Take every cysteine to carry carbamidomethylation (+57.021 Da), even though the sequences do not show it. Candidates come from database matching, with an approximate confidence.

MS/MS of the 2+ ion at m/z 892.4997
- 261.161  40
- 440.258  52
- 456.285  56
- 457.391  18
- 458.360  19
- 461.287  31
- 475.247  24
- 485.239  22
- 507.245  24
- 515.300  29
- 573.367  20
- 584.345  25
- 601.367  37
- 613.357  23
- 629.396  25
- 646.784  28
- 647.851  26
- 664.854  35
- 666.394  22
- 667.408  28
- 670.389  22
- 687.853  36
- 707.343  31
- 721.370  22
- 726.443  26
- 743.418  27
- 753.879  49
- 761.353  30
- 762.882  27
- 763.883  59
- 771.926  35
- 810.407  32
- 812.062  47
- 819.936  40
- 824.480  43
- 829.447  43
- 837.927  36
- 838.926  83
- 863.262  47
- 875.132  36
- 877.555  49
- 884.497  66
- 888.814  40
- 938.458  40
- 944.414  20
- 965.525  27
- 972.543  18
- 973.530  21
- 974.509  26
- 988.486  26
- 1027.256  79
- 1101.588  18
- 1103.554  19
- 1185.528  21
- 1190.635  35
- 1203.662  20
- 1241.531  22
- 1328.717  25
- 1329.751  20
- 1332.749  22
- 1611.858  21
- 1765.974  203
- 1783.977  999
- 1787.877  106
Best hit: QIK(+86.04)QVEDDIQQLLK (prob. 40%) or anything else (prob. 60%)
Observed mass: 1782.985 Da
Annotated peaks:
- 261.161  40 "n/a"
- 440.258  52 "n/a"
- 456.285  56 "b3"
- 457.391  18 "n/a"
- 458.360  19 "n/a"
- 461.287  31 "n/a"
- 475.247  24 "n/a"
- 485.239  22 "n/a"
- 507.245  24 "n/a"
- 515.300  29 "n/a"
- 573.367  20 "n/a"
- 584.345  25 "b4"
- 601.367  37 "n/a"
- 613.357  23 "n/a"
- 629.396  25 "y5"
- 646.784  28 "n/a"
- 647.851  26 "n/a"
- 664.854  35 "y11^2+"
- 666.394  22 "b5-NH3"
- 667.408  28 "n/a"
- 670.389  22 "n/a"
- 687.853  36 "n/a"
- 707.343  31 "n/a"
- 721.370  22 "n/a"
- 726.443  26 "n/a"
- 743.418  27 "n/a"
- 753.879  49 "n/a"
- 761.353  30 "n/a"
- 762.882  27 "n/a"
- 763.883  59 "n/a"
- 771.926  35 "y12^2+"
- 810.407  32 "n/a"
- 812.062  47 "n/a"
- 819.936  40 "n/a"
- 824.480  43 "n/a"
- 829.447  43 "n/a"
- 837.927  36 "n/a"
- 838.926  83 "n/a"
- 863.262  47 "n/a"
- 875.132  36 "n/a"
- 877.555  49 "n/a"
- 884.497  66 "n/a"
- 888.814  40 "n/a"
- 938.458  40 "n/a"
- 944.414  20 "n/a"
- 965.525  27 "n/a"
- 972.543  18 "y8"
- 973.530  21 "n/a"
- 974.509  26 "n/a"
- 988.486  26 "n/a"
- 1027.256  79 "n/a"
- 1101.588  18 "y9"
- 1103.554  19 "n/a"
- 1185.528  21 "n/a"
- 1190.635  35 "n/a"
- 1203.662  20 "n/a"
- 1241.531  22 "n/a"
- 1328.717  25 "y11"
- 1329.751  20 "n/a"
- 1332.749  22 "n/a"
- 1611.858  21 "n/a"
- 1765.974  203 "n/a"
- 1783.977  999 "n/a"
- 1787.877  106 "n/a"

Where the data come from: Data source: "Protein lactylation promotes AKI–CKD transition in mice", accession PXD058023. Organism of origin: Mus musculus. Sample conditions: material: kidney. The proteins had been digested by trypsin. MS used: timsTOF Pro. Fragments with a clear isotope pattern were recalculated as singly charged ions.